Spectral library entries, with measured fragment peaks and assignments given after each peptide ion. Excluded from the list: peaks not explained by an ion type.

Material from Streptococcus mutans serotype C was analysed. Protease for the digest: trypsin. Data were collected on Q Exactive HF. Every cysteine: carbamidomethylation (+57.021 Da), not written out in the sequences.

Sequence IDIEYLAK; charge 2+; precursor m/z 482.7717
(84.05, 22) [E-H2O immonium] (84.08, 57) [K-NH3 immonium] (86.10, 1000) [L/I immonium] (102.06, 26) [E immonium] (129.10, 77) [y1-H2O]
(130.09, 26) [y1-NH3] (136.08, 91) [Y immonium] (147.11, 56) [y1] (201.12, 232) [a2] (215.14, 26) [internal-IE-CO]
(218.15, 67) [y2] (229.12, 163) [b2] (243.13, 36) [internal-IE] (277.16, 12) [internal-YL] (293.11, 23) [internal-EY]
(331.23, 58) [y3] (358.16, 81) [internal-DIE] (388.19, 11) [internal-IEY-H2O] (406.20, 69) [internal-IEY] (494.30, 66) [y4]
(521.22, 57) [internal-DIEY] (623.34, 66) [y5] (634.31, 11) [b5] (736.42, 86) [y6] (851.45, 94) [y7]
How sure: 0.99

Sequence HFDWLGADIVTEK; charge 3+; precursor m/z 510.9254
(110.07, 917) [H immonium] (120.08, 717) [F immonium] (129.07, 207) [internal-GA] (129.10, 399) [y1-H2O] (130.09, 195) [y1-NH3]
(147.11, 344) [y1] (159.09, 220) [W immonium] (183.11, 89) [internal-VT-H2O] (185.17, 53) [internal-IV-CO] (201.12, 431) [internal-VT]
(213.16, 48) [internal-IV] (229.12, 207) [internal-DI] (244.09, 310) [internal-GAD] (257.14, 301) [a2] (263.10, 42) [internal-FD]
(276.15, 246) [y2] (284.62, 91) [b4-H2O 2+] (285.13, 644) [b2] (293.62, 92) [b4 2+] (328.19, 90) [internal-DIV]
(357.18, 207) [internal-LGAD] (377.20, 941) [y3] (382.15, 583) [b3-H2O] (400.16, 611) [b3] (449.18, 44) [internal-FDW]
(458.26, 109) [y4-H2O] (476.27, 713) [y4] (558.24, 382) [a4] (586.24, 1000) [b4] (589.36, 398) [y5]
(671.33, 54) [a5] (699.32, 175) [b5] (704.38, 585) [y6] (756.35, 308) [b6] (775.42, 160) [y7]
(832.44, 907) [y8] (942.41, 186) [b8]
How sure: 0.99

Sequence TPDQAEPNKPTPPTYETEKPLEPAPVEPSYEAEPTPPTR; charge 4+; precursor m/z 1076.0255
(314.13, 52) [b3] (326.17, 244) [internal-PVE] (341.14, 67) [internal-PDQ] (373.22, 46) [y3] (442.19, 83) [b4]
(453.25, 63) [y4-NH3] (470.27, 294) [y4] (477.20, 118) [internal-EPSY] (494.26, 61) [internal-PTPPT] (508.28, 61) [internal-PLEPA]
(513.23, 89) [b5] (538.30, 90) [internal-PNKPT] (548.24, 68) [internal-PSYEA] (642.27, 345) [b6] (668.37, 882) [y6]
(672.83, 152) [y12 2+] (677.28, 85) [internal-PSYEAE] (797.41, 225) [y7] (835.40, 52) [y15 2+] (868.45, 387) [y8]
(981.46, 104) [b9] (997.50, 263) [y9] (1160.56, 169) [y10] (1179.56, 187) [b11] (1232.60, 58) [b22 2+]
(1233.10, 103) [b22 2+ iso1] (1247.59, 136) [y11] (1316.64, 88) [b24 2+] (1317.15, 171) [b24 2+ iso1] (1344.64, 1000) [y12]
(1473.69, 169) [y13] (1479.21, 71) [b27 2+] (1479.71, 195) [b27 2+ iso1] (1572.77, 49) [y14] (1669.80, 132) [y15]
(1670.81, 164) [y15 iso1]
How sure: 0.99

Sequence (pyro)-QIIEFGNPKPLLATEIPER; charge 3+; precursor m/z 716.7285
(175.12, 279) [y1] (197.13, 178) [a2] (298.21, 188) [internal-LLA] (338.21, 285) [b3] (401.21, 566) [y3]
(467.25, 419) [b4] (514.30, 543) [y4] (643.33, 180) [y5] (654.32, 219) [b6-NH3] (744.39, 270) [y6]
(815.42, 275) [y7] (1138.64, 1000) [y10]
How sure: 0.99